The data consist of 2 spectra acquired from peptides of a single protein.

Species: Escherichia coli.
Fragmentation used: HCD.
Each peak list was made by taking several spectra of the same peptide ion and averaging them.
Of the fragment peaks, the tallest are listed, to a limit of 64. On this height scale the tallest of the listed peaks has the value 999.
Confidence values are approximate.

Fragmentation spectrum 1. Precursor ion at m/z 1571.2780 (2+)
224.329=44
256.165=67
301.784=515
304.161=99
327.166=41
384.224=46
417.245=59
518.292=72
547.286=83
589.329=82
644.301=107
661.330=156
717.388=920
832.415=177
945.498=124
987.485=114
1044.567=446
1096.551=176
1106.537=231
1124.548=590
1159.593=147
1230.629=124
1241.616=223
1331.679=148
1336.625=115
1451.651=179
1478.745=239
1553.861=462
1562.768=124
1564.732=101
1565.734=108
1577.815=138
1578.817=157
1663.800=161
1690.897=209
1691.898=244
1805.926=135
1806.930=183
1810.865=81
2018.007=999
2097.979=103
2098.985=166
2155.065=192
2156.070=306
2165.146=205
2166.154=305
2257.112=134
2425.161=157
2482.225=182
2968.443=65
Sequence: ALAAGYNPQTHPDDIVFTADVIDQATLER [high]
Explained peaks: [(304.161, "y2"), (417.245, "y3"), (518.292, "y4"), (589.329, "y5"), (717.388, "y6"), (832.415, "y7"), (945.498, "y8"), (1044.567, "y9"), (1159.593, "y10"), (1230.629, "y11"), (1331.679, "y12"), (1478.745, "y13"), (1577.815, "y14"), (1690.897, "y15"), (1805.926, "y16"), (2018.007, "y18"), (2155.065, "y19"), (256.165, "b3"), (384.224, "b5"), (547.286, "b6"), (661.330, "b7"), (987.485, "b10"), (1124.548, "b11"), (1336.625, "b13"), (1451.651, "b14"), (1564.732, "b15"), (1663.800, "b16"), (1810.865, "b17"), (2097.979, "b20"), (2425.161, "b23"), (644.301, "b7-NH3"), (1106.537, "b11-H2O"), (1096.551, "a11"), (1562.768, "precursor-NH3++"), (327.166, "PQT internal"), (1565.734, "b15 iso1"), (1578.817, "y14 iso1"), (1691.898, "y15 iso1"), (1806.930, "y16 iso1"), (2098.985, "b20 iso1"), (2156.070, "y19 iso1")]

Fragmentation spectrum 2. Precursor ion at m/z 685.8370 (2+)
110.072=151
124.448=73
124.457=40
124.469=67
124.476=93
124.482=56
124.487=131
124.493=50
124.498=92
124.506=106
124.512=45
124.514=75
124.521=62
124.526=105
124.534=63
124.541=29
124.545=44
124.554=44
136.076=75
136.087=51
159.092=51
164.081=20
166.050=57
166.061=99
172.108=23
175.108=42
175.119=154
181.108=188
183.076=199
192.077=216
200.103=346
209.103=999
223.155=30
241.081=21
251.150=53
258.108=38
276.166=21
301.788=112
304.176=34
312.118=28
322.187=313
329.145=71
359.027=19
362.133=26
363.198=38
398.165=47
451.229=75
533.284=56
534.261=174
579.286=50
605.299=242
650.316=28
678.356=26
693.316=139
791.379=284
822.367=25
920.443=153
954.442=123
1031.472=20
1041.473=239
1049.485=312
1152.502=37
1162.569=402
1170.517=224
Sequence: AHLEQVC(cam)GAMVR [high]
Explained peaks: [(175.119, "y1"), (533.284, "y5"), (693.316, "y6"), (920.443, "y8"), (1049.485, "y9"), (1162.569, "y10"), (650.316, "y11++"), (209.103, "b2"), (322.187, "b3"), (451.229, "b4"), (579.286, "b5"), (678.356, "b6"), (1031.472, "y9-H2O"), (304.176, "b3-H2O"), (181.108, "a2"), (223.155, "HL-CO internal"), (251.150, "HL internal"), (258.108, "EQ internal"), (110.072, "imm. H")]

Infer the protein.
Diaminopimelate decarboxylase (lysA, P00861).

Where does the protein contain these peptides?
ALAAGYNPQTHPDDIVFTADVIDQATLER (83-111), AHLEQVCGAMVR (199-210).

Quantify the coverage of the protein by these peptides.
41 of 420 amino acid residues (10%).